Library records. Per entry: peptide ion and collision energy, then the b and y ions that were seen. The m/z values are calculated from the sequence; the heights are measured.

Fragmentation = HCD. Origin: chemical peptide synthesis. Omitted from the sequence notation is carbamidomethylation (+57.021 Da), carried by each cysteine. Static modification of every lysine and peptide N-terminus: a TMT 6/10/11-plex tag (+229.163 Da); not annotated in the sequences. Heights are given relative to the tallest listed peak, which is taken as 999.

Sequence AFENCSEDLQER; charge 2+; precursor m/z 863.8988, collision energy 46
175.119 999 y1
301.207 899 b1
304.162 160 y2
432.220 120 y3
448.276 519 b2
545.304 809 y4
577.318 509 b3
660.331 110 y5
691.361 310 b4
789.374 30 y6
851.392 80 b5
876.406 60 y7
938.424 40 b6
1036.436 20 y8
1067.467 40 b7
1150.479 30 y9
1182.494 130 b8
1426.590 10 y11

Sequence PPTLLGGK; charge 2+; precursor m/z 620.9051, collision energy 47
327.223 150 b1
376.276 639 y1
433.297 400 y2
490.319 999 y3
525.323 539 b3
603.403 509 y4
638.407 330 b4
716.487 220 y5
751.492 120 b5
808.513 60 b6
817.534 130 y6
865.534 30 b7
914.587 290 y7

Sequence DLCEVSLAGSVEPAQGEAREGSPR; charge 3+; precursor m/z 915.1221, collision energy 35
175.119 333 y1
272.172 259 y2
345.197 925 b1
359.204 74 y3
386.707 407 y7^2
416.225 481 y4
458.281 259 b2
479.739 74 y9^2
543.768 37 y10^2
545.268 148 y5
618.312 296 b3
627.813 999 y12^2
692.334 37 y13^2
747.354 629 b4
772.406 74 y7
813.895 74 y16^2
846.423 296 b5
849.414 111 y17^2
933.455 370 b6
949.472 111 y19^2
999.006 74 y20^2
1046.539 111 b7
1117.576 111 b8
1174.598 74 b9
1200.085 74 y23^2
1254.619 111 y12
1261.630 37 b10
1489.741 37 b12

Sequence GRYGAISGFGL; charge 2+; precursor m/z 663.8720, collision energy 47
132.102 999 y1
189.123 923 y2
287.192 226 b1
336.192 94 y3
367.711 547 b5^2
424.253 207 b6^2
443.293 302 b2
467.769 377 b7^2
480.245 38 y5
496.280 320 b8^2
569.814 38 b9^2
598.325 38 b10^2
606.356 38 b3
663.378 264 b4
734.415 358 b5
847.499 75 b6
934.531 132 b7
991.552 189 b8
1040.552 38 y10

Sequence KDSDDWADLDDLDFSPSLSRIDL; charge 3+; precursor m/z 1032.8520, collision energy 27
351.731 233 b2^2
450.761 33 y8^2
452.761 366 b4^2
510.274 833 b5^2
603.314 200 b6^2
638.832 233 b7^2
696.346 899 b8^2
702.455 33 b2
752.888 366 b9^2
810.401 666 b10^2
867.915 766 b11^2
900.515 566 y8
904.514 67 b4
924.457 366 b12^2
981.970 999 b13^2
987.547 333 y9
1019.541 100 b5
1055.505 433 b14^2
1099.021 466 b15^2
1134.615 400 y10
1249.642 233 y11
1362.726 200 y12
1477.753 100 y13
1592.780 67 y14

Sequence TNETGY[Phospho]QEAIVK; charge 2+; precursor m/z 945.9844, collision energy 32
331.218 190 b1
376.276 999 y1
445.261 190 b2
475.344 659 y2
574.303 350 b3
588.428 260 y3
659.465 300 y4
675.351 210 b4
732.373 120 b5
788.508 100 y5
916.567 110 y6
975.402 130 b6
1103.461 80 b7
1159.596 30 y7
1216.618 120 y8
1232.503 140 b8
1303.541 180 b9
1317.665 180 y9
1416.625 250 b10
1515.693 200 b11
1560.751 50 y11

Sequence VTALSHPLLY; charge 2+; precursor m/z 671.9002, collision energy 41
182.081 20 y1
295.165 60 y2
329.239 100 b1
419.753 180 b6^2
430.286 110 b2
468.279 30 b7^2
501.323 340 b3
505.302 20 y4
524.821 30 b8^2
614.407 500 b4
701.440 999 b5
838.498 120 b6

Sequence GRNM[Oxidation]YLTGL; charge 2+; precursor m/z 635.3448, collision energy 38
132.102 565 y1
189.123 999 y2
287.192 54 b1
290.171 673 y3
352.689 304 b4^2
403.255 54 y4
434.221 358 b5^2
443.293 195 b2
490.763 380 b6^2
541.287 326 b7^2
557.336 119 b3
569.797 195 b8^2
867.434 76 b5

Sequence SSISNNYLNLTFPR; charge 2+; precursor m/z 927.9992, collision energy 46
175.119 490 y1
272.172 500 y2
317.202 979 b1
404.234 999 b2
419.240 170 y3
517.318 549 b3
520.288 110 y4
604.350 350 b4
633.372 70 y5
718.393 539 b5
747.415 70 y6
832.436 899 b6
860.499 40 y7
995.500 200 b7
1023.562 30 y8
1108.584 40 b8
1137.605 20 y9
1222.627 40 b9
1251.648 10 y10
1338.680 20 y11

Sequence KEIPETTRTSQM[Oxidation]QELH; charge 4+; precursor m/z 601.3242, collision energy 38
156.077 999 y1
269.161 140 y2
294.218 30 b1^2
358.739 400 b2^2
398.203 10 y3
415.281 290 b3^2
471.954 20 b8^3
528.329 80 b5^2
534.647 30 b10^3
577.333 140 b11^3
578.853 40 b6^2
587.428 20 b1
626.345 90 b12^3
629.376 20 b7^2
669.031 80 b13^3
712.045 120 b14^3
716.471 30 b2
749.740 40 b15^3
829.555 20 b3
865.496 30 b11^2
939.014 10 b12^2
1067.564 20 b14^2

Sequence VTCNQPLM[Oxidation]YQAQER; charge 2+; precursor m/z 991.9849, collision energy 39
175.119 579 y1
304.162 110 y2
329.239 999 b1
430.286 410 b2
432.220 110 y3
503.257 190 y4
590.317 290 b3
631.316 140 y5
704.360 480 b4
777.345 130 y12^2
794.379 270 y6
832.418 969 b5
929.471 100 b6
1042.555 200 b7
1151.551 60 y9
1189.591 30 b8

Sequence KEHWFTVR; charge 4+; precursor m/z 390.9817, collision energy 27
175.119 80 y1
274.187 30 y2
285.181 50 b3^3
294.218 20 b1^2
347.208 120 b4^3
354.695 30 y5^2
358.739 300 b2^2
375.235 300 y3
396.231 20 b5^3
427.268 999 b3^2
520.308 80 b4^2
522.303 340 y4
708.383 40 y5

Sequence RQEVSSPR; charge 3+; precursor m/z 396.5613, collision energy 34
175.119 357 y1
193.639 102 b1^2
257.669 61 b2^2
272.172 194 y2
322.190 398 b3^2
359.204 173 y3
386.271 92 b1
415.240 285 b5^2
446.236 999 y4
458.756 520 b6^2
545.304 357 y5
674.347 82 y6
802.405 71 y7

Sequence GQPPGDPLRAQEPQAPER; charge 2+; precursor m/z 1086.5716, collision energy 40
175.119 380 y1
287.192 350 b1
401.214 140 y3
415.250 709 b2
472.251 90 y4
512.303 80 b3
591.305 50 y10^2
696.373 999 y12^2
697.363 659 y6
781.404 579 b6
782.397 70 y14^2
826.405 80 y7
850.950 60 b14^2
879.450 100 y16^2
954.464 70 y8
991.541 70 b8
1025.501 150 y9
1391.739 110 y12